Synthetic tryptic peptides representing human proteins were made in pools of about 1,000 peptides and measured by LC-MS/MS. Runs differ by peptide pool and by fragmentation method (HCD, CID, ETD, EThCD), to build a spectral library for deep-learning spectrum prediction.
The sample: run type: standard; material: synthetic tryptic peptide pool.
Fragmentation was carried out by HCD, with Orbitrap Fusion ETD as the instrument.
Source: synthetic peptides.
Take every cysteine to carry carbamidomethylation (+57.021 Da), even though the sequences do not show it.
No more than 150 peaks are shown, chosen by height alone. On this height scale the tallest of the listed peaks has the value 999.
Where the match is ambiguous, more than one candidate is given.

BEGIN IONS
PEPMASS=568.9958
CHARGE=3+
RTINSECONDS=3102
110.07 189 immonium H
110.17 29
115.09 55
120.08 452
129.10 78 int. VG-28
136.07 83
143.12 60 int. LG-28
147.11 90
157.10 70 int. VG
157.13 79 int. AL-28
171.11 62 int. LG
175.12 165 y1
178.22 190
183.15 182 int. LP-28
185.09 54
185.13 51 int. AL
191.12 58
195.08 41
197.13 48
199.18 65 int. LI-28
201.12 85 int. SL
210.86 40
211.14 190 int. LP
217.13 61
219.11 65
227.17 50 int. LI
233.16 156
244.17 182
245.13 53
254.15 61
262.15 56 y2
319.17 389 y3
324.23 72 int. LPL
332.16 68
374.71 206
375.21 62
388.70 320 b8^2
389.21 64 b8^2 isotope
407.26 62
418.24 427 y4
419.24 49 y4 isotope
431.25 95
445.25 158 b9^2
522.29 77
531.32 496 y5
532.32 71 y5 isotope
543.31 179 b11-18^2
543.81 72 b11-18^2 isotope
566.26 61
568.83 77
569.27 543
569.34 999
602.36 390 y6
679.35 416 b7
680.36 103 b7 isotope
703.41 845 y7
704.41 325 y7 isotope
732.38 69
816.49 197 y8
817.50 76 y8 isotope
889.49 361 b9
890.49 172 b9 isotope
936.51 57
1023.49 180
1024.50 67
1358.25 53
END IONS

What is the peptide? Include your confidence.
GNHSLGLPLITALVGSR
Conf.: high

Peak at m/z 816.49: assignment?
The signal at m/z 816.49 is annotated y8: the last 8 residues (ITALVGSR), charge 1+.

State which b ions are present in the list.
b7, b8 and b9.

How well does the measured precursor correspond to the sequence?
m/z calculated: 568.9967. Resulting error: -1.6 ppm.